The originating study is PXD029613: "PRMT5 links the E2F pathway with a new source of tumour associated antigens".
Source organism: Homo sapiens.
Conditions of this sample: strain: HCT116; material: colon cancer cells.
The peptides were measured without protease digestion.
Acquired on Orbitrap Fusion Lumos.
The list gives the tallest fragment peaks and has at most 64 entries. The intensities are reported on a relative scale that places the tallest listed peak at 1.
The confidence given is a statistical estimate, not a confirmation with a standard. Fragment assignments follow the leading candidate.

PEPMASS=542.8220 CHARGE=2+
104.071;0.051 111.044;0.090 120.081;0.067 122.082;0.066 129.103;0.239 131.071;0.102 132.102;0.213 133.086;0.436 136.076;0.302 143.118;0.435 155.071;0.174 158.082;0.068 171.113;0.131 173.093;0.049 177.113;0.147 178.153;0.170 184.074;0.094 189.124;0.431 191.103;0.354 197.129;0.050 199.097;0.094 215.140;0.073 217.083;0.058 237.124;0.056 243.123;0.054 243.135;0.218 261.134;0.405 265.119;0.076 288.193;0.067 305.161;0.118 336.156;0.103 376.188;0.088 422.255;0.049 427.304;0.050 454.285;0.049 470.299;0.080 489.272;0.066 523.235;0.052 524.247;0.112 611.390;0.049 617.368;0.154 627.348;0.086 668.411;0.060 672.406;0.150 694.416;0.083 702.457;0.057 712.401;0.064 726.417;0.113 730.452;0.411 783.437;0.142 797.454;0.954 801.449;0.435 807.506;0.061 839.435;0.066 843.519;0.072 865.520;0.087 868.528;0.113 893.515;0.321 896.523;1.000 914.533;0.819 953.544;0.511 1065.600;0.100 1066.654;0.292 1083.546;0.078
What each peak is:
y1: 132.102
y2: 189.124
y3: 288.193
y6: 672.406
y7: 801.449
y8: 914.533
b2: 171.113
b6: 668.411
b7: 797.454
b8: 896.523
b9: 953.544
y7-H2O: 783.437
a2: 143.118
a8: 868.528
internal LE-CO: 215.140
internal LE: 243.135
Proposed peptides:
1. GLLERVEVGL 99%
Elemental formula: C48H85N13O15
Matched intensity: 49%
Bond coverage: 7 of 9
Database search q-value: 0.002
From protein: Pre-mRNA-splicing factor ATP-dependent RNA helicase DHX16 (DHX16, O60231)
Taxon: Homo sapiens
Neutral mass: 1083.629 Da
Order not shown by the fragments: G1-L2, R5-V6
Likely also present: KIIDFIYTA [z=2] - y2 191.103, b4 470.299, b5 617.368, b6 730.452, b7 893.515